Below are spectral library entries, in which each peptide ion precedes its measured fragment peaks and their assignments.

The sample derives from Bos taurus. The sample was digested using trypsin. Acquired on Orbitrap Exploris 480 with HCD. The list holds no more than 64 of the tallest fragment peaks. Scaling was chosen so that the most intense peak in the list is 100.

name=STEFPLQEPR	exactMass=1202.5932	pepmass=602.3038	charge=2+
739.409 100% y6
300.119 34% b3-H2O
171.076 30% b2-H2O
886.478 24% y7
272.172 21% y2
370.208 18% y6^2
1015.520 14% y8
189.087 12% b2
318.129 12% b3
642.357 11% y5
161.092 10% a2
529.273 9% y4
116.071 8%
143.081 7%
120.081 7% immonium F
249.123 6% int EF-CO
468.244 4% int PLQE
183.149 4% int PL-CO
443.742 4% y7^2
231.113 4%
722.383 4% y6-NH3
339.203 3% int PLQ
401.214 3% y3
231.097 3% int TE
997.509 3% y8-H2O
277.118 3% int EF
255.145 2% y2-NH3
272.124 2%
211.144 2% int PL
175.119 2% y1
213.087 2% int TE-H2O
447.187 2% b4-H2O
437.202 1% a4
512.244 1% y4-NH3
869.456 1% y7-NH3
130.050 1%
203.103 1% int TE-CO
465.196 1% b4
Estimated probability: 0.99